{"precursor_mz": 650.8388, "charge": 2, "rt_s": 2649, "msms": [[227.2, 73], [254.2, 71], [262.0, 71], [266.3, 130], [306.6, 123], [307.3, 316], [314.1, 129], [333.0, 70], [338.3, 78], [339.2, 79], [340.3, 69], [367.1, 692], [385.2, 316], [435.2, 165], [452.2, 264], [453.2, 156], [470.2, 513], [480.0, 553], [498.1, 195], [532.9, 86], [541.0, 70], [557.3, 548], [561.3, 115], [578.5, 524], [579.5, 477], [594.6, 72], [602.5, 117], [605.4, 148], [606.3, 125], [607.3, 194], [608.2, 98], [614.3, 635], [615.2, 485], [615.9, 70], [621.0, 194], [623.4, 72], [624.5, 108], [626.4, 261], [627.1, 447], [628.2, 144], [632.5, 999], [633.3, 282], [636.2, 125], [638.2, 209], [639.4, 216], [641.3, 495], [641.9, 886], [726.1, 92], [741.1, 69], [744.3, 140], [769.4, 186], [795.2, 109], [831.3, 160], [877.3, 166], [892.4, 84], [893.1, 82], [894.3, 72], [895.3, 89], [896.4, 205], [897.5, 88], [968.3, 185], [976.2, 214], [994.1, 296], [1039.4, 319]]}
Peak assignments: 307.3 y3; 470.2 y4; 557.3 y5; 769.4 y7; 385.2 y7²⁺; 968.3 y9; 1039.4 y10; 262.0 b2; 333.0 b3; 744.3 b7; 831.3 b8; 452.2 y4-H2O; 639.4 y6-NH3; 641.9 p-H2O²⁺
Plausible peptides:
1. TC(cam)AAQLVSYPGK(+6) [99%]
Elemental formula: C50[13C]6H91N15O18S; Calculated monoisotopic mass: 1299.6589 Da; Matched intensity: 28%; Bond coverage: 6 of 11; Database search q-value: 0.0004; Protein: Nuclear cap-binding protein subunit 1 (Ncbp1, Q3UYV9); Taxon: Mus musculus; Precursor neutral mass: 1299.663 Da

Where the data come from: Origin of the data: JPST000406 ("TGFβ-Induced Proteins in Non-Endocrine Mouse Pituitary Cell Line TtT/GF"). Derived from Mus musculus. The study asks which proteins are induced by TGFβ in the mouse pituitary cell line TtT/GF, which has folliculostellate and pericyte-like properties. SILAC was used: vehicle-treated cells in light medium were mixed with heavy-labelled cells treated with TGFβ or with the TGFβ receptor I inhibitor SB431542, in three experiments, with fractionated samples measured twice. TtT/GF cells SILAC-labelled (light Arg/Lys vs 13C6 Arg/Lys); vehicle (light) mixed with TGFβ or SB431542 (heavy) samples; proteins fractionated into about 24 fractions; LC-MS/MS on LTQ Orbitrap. Protease used: trypsin. These spectra were measured on LTQ Orbitrap. Fragment masses are of low resolution, good to about 0.5 m/z.